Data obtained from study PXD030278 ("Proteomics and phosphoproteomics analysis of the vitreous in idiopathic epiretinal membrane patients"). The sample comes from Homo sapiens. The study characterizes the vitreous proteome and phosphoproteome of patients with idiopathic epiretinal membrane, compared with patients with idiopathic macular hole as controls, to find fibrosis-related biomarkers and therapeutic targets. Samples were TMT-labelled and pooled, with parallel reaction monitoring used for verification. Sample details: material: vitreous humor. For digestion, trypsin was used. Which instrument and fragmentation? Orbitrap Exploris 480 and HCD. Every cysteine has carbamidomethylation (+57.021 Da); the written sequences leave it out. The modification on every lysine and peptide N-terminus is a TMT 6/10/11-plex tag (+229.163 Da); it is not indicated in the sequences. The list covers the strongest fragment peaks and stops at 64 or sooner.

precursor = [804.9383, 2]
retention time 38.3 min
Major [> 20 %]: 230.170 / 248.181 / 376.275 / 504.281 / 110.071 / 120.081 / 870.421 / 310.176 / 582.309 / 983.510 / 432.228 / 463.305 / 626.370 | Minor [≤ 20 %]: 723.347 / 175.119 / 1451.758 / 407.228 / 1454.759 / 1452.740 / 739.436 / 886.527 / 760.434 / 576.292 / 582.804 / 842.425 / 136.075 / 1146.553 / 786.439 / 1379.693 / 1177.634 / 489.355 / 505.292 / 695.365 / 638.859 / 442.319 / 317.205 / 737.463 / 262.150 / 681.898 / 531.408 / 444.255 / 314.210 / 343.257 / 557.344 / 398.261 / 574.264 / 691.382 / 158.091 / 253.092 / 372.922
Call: SDGSFFLYSK
Estimated confidence: secure
Modifications: only the fixed ones
Elemental formula: C70[13C]8H115N13[15N]2O21
Theoretical neutral mass: 1607.8601 Da
Precursor error: +1.2 ppm
Explained intensity: 46%
Residues the ladder does not order: G3-S4
Identified fragments:
120.081  imm F
136.075  imm Y
230.170  whole tag
317.205  b(1)
376.275  y(1)
432.228  b(2)
463.305  y(2)
576.292  b(4)
626.370  y(3)
723.347  b(5)
842.425  a(6)
870.421  b(6)
886.527  y(5)
983.510  b(7)
1146.553  b(8)
1177.634  y(8)